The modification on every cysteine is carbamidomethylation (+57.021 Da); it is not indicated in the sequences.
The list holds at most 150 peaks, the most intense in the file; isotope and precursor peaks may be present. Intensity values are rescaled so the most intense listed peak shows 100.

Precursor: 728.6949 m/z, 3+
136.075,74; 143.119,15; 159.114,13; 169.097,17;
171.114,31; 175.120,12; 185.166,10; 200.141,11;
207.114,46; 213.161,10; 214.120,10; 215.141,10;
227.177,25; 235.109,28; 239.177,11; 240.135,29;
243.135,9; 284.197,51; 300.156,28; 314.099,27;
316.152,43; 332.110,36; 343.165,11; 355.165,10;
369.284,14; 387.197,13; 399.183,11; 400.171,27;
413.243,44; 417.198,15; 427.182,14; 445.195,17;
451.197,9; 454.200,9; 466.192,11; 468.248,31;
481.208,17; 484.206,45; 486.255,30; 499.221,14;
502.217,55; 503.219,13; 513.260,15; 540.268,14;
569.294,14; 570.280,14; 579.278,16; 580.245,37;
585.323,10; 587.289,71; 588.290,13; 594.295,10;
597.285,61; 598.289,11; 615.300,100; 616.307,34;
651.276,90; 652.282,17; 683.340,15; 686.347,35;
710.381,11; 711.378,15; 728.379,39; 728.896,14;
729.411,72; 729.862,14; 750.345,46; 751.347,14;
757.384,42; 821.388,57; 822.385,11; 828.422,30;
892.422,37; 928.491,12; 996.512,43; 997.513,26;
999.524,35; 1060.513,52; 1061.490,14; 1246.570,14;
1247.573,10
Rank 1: AYYTLVNIDAPAAAVAEM[+15.9949]ER
Assignment confidence: 0.99
Could also be: none
Mods: oxidation on M18; Molecular formula: C96H150N24O32S; Calculated mass: 2183.0569 Da; Explained intensity: 41%; Bonds covered: 12 of 19; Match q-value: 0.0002; Protein match: Small ribosomal subunit protein bS6 (rpsF, Q57ER2); Residues: 58-77; Order not fixed by the main ion series: A1-Y2, Y3-T4, L5-V6, N7-I8, D9-A10, P11-A12, M18-E19
Peak labels:
ion	m/z
y5	651.276
immonium Y	136.075
y7	821.388
y10	1060.513
a2	207.114
y6	750.345
y10-CH4SO	996.512
y7-CH4SO	757.384
y4	580.245
y8	892.422
y6-CH4SO	686.347
y8-CH4SO	828.422
int APA	240.135
int IDA	300.156
b2	235.109
y10-CH4SO M+1	997.513
y5 M+1	652.282
b4-H2O	481.208
b6	711.378
y6 M+1	751.347
y12	1246.570
b4	499.221
y1	175.120
y7 M+1	822.385
int NID	343.165
y12 M+1	1247.573
b5-H2O	594.295
int DAPA	355.165
int AAA	214.120
y3	451.197

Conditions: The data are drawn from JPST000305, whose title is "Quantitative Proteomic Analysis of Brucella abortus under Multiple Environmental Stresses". Organism(s): Brucella abortus. Digestion protease: trypsin. The data come from Q Exactive.